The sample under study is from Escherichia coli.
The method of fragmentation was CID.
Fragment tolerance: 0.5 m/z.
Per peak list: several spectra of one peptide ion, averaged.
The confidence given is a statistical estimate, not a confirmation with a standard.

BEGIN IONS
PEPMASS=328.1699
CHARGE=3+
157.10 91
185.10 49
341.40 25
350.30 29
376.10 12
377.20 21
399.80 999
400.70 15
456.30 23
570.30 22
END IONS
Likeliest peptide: AIVEEEHR, 0.99
Formula: C41H67N13O15
Calculated mass: 981.4880 Da
Matched intensity: 96%
Bonds covered: 4 of 7
From protein: Mannonate dehydratase (uxuA, P24215)
Species: Escherichia coli
Order not fixed by the main ion series: E5-R8
Matched peaks:
- 399.80: y6²⁺
- 157.10: a2 or y1-H2O
- 185.10: b2
- 350.30: y5²⁺
- 341.40: y5-H2O²⁺
- 456.30: y7²⁺
- 570.30: y4